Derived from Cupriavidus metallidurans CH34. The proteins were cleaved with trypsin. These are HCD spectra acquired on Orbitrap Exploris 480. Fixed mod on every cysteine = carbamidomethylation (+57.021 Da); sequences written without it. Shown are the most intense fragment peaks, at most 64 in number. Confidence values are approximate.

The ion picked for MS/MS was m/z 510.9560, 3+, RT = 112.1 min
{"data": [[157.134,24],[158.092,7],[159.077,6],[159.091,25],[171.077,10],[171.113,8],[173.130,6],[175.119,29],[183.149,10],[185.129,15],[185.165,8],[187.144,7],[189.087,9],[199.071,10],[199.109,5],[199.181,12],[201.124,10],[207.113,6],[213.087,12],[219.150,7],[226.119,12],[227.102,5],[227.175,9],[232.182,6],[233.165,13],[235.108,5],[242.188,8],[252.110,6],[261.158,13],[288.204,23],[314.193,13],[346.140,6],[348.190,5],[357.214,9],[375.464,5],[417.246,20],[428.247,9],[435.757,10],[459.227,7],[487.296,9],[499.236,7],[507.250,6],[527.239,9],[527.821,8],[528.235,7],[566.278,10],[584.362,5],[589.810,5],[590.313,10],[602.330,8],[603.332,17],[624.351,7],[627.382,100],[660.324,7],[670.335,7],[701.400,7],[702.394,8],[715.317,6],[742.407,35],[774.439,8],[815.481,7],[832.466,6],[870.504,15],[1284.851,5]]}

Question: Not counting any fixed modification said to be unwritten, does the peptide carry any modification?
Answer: No.

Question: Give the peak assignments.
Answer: y1 = 175.119 | y2 = 288.204 | y3 = 417.246 | y5 = 627.382 | y5 2+ = 314.193 | y6 = 742.407 | y7 = 870.504 | y7 2+ = 435.757 | y9 2+ = 527.821 | y10 2+ = 584.362 | y12 2+ = 701.400 | y1-NH3 = 158.092 | b2-H2O = 199.071 | b3-H2O = 346.140 | b4-H2O = 459.227 | a2 = 189.087 | internal LA-CO = 157.134 | internal LA = 185.129 | internal SF-CO = 207.113 | internal DP = 213.087 | internal FL-CO = 233.165 | internal SF = 235.108 | internal LK = 242.188 | internal FL = 261.158 | internal SFL = 348.190 | internal LKD = 357.214 | internal ALKD = 428.247

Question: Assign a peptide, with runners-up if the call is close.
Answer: ESFLALKDPLELR, confident

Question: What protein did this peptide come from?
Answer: Glycolate oxidase subunit GlcD (glcD, Q1LMF7), residues 437 to 449.